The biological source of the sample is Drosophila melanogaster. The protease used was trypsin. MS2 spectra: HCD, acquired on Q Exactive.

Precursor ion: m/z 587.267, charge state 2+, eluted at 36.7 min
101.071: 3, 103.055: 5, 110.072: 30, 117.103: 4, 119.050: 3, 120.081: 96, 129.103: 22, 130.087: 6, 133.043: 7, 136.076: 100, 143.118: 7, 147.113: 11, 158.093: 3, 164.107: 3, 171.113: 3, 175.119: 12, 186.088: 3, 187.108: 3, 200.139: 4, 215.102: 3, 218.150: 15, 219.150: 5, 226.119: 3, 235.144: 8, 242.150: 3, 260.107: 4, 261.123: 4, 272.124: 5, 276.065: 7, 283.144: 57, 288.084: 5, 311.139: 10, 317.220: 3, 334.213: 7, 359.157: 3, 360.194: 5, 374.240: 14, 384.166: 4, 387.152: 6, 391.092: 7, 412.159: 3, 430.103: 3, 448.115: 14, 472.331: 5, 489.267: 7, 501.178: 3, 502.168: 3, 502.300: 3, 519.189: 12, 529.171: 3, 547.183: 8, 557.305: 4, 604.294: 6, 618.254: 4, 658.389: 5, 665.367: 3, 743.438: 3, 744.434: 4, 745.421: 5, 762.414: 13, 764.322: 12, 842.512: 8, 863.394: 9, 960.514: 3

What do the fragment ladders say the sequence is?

The precursor appears at m/z 587.267 with charge 2+; its neutral mass is 1172.519 Da.

y series, C-terminal end first, starting from the mass of water plus a proton (19.018):
y1 147.113: +128.095 = K
y2 218.150: +71.037 = A
y3 317.220: +99.070 = V
y4 374.240: +57.020 = G
y5 489.267: +115.027 = D
y6 604.294: +115.027 = D
y7 764.322: +160.028 = C(+57.02)
y8 863.394: +99.072 = V
Last y ion to whole peptide (MH+): 310.13 = a gap, perhaps F + Y

These singly charged ions give only part of the sequence: <gap 310.13>VC(+57.02)DDGVAK.

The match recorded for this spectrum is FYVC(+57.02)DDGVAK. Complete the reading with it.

310.13 = FY (calculated 310.132)
Peptide mass: 1172.517 Da (calculated).

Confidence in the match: almost certain, 99%
What each peak is: 147.113 y1 | 218.150 y2 | 317.220 y3 | 374.240 y4 | 489.267 y5 | 604.294 y6 | 764.322 y7 | 863.394 y8 | 311.139 b2 | 129.103 y1-H2O | 130.087 y1-NH3 | 200.139 y2-H2O | 283.144 a2 | 143.118 internal VA-CO | 171.113 internal VA | 260.107 internal VC(+57.02) | 272.124 internal DGV | 276.065 internal C(+57.02)D | 288.084 internal DDG | 387.152 internal DDGV | 391.092 internal C(+57.02)DD | 448.115 internal C(+57.02)DDG | 120.081 imm(F) | 133.043 imm(C(cam)) | 136.076 imm(Y)